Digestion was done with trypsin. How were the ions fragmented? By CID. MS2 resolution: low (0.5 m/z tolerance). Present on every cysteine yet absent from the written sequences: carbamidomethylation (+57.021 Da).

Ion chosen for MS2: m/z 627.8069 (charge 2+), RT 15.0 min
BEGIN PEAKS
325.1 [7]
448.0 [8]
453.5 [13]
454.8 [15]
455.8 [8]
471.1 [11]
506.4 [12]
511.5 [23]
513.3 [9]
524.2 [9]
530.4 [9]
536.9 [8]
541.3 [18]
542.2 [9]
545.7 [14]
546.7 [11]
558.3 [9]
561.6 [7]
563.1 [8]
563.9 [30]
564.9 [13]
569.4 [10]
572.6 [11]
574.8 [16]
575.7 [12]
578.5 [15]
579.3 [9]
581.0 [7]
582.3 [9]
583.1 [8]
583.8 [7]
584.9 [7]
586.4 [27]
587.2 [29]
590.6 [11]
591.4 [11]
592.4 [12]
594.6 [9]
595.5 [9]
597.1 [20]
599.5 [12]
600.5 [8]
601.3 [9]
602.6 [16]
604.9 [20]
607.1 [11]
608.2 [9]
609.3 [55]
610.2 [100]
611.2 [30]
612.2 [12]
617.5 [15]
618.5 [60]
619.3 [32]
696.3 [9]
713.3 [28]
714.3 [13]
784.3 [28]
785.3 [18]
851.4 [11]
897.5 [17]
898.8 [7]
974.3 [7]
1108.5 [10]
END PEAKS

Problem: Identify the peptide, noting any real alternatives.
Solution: GAGGDLATAHQEK
Est. probability: 99%
Not ruled out: none in contention

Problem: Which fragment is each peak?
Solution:
524.2  b7-H2O or y4-NH3
541.3  y4
563.9  y11 2+
599.5  y12 2+
618.5  prec-H2O 2+
696.3  b9-H2O or y6-NH3
713.3  y6
784.3  y7
851.4  b10
897.5  y8
1108.5  b12

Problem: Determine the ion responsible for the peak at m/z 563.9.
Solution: m/z 563.9 = y11 2+; the last 11 residues (GGDLATAHQEK), charge 2+.

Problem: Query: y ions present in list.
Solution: y4, y6, y7, y8, y11 and y12.